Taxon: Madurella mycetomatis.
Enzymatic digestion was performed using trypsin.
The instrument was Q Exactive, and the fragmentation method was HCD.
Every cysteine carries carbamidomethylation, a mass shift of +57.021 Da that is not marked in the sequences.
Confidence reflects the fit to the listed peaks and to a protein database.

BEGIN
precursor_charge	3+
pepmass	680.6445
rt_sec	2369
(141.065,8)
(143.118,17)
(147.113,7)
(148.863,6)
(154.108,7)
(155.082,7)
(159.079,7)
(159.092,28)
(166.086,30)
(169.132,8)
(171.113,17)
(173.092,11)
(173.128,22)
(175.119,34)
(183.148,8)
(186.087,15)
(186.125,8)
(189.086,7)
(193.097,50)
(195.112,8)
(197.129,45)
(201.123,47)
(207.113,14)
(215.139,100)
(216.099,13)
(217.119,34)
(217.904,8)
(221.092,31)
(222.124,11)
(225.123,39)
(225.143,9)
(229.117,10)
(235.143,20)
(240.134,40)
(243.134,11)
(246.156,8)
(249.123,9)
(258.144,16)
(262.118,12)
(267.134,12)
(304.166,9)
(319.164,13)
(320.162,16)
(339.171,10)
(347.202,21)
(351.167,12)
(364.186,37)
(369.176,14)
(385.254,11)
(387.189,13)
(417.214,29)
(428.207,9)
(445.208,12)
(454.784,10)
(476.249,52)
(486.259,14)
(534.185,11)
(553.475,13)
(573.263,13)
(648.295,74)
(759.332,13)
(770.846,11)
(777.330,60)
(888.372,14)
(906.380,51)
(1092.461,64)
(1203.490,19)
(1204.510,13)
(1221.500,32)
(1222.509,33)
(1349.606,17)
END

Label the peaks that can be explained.
internal LG-CO 143.12
internal TA-H2O 155.08
W immonium 159.09
internal LG 171.11
internal TA 173.09
y1 175.12
internal GY-CO 193.10
internal VE-CO 201.12
a2 215.14
internal GY 221.09
b2-H2O 225.12
internal VE 229.12
internal EK-H2O 240.13
b2 243.13
y2 246.16
internal EK 258.14
internal GYV 320.16
y3 347.20
internal EKE-H2O 369.18
internal EKE 387.19
b4-H2O 445.21
y4 476.25
internal VEKE 486.26
y5-H2O 573.26
y6 648.30
y7-H2O 759.33
y7 777.33
y8-H2O 888.37
y8 906.38
y9 1092.46
y10-H2O 1203.49
y10 1221.50
y10 13C 1222.51
y11 1349.61

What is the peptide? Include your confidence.
ELGYVEKEWEEGDETAR (prob. 99%)

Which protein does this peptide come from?
nicotinate phosphoribosyltransferase (MMYC01_202914, A0A175WAF5), residues 455 to 471.

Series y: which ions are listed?
y1, y2, y3, y4, y6, y7, y8, y9, y10 and y11.

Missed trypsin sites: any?
1 found, after K7.

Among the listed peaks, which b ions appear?
b2.